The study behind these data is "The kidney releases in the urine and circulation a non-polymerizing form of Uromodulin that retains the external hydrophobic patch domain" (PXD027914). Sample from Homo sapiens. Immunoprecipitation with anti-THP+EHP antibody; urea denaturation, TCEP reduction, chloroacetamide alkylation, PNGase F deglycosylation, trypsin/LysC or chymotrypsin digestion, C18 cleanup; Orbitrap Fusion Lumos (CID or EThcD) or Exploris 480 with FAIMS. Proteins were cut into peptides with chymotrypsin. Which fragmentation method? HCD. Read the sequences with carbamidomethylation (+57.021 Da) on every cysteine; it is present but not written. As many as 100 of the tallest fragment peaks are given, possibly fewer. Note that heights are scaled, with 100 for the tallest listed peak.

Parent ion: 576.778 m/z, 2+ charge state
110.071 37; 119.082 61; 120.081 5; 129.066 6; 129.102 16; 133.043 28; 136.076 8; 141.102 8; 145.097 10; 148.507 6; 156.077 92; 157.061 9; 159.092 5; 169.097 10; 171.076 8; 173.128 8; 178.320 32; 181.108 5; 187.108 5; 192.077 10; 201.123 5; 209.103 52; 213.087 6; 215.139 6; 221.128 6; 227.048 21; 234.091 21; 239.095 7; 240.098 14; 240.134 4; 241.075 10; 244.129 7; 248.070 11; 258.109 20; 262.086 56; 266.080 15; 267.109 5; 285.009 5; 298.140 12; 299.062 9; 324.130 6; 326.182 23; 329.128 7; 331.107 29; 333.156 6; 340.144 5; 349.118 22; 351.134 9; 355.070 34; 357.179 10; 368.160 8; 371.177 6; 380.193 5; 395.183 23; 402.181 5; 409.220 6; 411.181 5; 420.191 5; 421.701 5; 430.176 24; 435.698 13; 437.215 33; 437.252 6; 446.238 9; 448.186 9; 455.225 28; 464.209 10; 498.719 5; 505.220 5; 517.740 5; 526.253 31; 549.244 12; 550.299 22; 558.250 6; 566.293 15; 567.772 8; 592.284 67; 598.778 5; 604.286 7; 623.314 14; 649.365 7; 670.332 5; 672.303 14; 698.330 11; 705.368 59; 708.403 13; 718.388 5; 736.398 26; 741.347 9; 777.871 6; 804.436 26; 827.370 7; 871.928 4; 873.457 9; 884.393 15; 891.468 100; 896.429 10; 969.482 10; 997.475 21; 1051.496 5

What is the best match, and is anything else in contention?
1. TCSVLHEGLH [99%]

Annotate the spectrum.
imm H at 110.071; imm C(cam) at 133.043; y1 at 156.077; int. SV-H2O at 169.097; int. SV at 187.108; a2 at 234.091; int. CS at 248.070; b2 at 262.086; int. HE at 267.109; int. HEG at 324.130; y3 at 326.182; b3-H2O at 331.107; b3 at 349.118; int. LHE at 380.193; a4 at 420.191; b4-H2O at 430.176; y4-H2O at 437.215; int. SVLH at 437.252; y8^2 at 446.238; b4 at 448.186; y4 at 455.225; y9^2 at 526.253; precursor-H2O^2 at 567.772; y5 at 592.284; a6 at 670.332; b6 at 698.330; y6 at 705.368; y7 at 804.436; b7 at 827.370; y8-H2O at 873.457; b8 at 884.393; y8 at 891.468; a9 at 969.482; b9 at 997.475; y9 at 1051.496

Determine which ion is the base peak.
Peak at m/z 891.468, assigned y8: the last 8 residues (SVLHEGLH), charge 1+.

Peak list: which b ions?
b2, b3, b4, b6, b7, b8 and b9.

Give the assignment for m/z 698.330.
At m/z 698.330 the ion is b6, which denotes the first 6 residues (TCSVLH), charge 1+.